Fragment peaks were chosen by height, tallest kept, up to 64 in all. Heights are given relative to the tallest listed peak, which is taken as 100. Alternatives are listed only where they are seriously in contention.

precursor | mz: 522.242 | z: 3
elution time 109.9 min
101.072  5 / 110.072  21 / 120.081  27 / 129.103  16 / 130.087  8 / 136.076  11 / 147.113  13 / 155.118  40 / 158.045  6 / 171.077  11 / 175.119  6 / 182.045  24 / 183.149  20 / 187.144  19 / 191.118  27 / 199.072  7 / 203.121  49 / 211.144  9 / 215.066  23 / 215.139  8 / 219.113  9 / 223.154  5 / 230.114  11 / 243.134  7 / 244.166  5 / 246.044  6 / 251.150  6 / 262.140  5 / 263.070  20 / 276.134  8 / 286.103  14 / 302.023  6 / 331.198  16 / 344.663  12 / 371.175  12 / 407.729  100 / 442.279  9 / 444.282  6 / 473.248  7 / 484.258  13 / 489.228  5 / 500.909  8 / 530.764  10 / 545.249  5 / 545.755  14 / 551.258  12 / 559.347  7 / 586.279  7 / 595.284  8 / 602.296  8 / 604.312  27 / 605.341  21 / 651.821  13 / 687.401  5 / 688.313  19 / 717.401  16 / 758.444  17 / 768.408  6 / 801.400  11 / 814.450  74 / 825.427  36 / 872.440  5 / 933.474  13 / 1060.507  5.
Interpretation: DM(+15.99)LESTAIHW(+31.99)ASR
Posterior probability: 0.85
Alternatives: something else - 0.15
Modified residues: oxidation on M2 and dioxidation on W10
Calculated monoisotopic mass: 1563.6988 Da
Cleavages seen: 8 of 12
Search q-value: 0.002
From protein: Ankyrin repeat domain-containing protein 1 (ANKRD1, Q15327)
Residues: 183-195
Species: Homo sapiens
Order not shown by the fragments: D1-M2, S5-T6, W10-S12
Marked peaks:
ion	m/z
Imm-H	110.072
y1	175.119
b2-CH4SO	199.072
b2	263.070
y4^2	276.134
y5^2	344.663
parent-CH4SO^3	500.909
y9^2	530.764
y4	551.258
y10-H2O^2	586.279
y10^2	595.284
y11^2	651.821
y5	688.313
y6	801.400
y7	872.440
y9	1060.507

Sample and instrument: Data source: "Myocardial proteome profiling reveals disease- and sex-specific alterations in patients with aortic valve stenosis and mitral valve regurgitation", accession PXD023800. Organism: Homo sapiens. Conditions of this sample: run type: pooled QC; method: Q Exactive HF-X, label-free data-dependent acquisition, unfractionated. Digestion was done with trypsin. The experiment used HCD for fragmentation.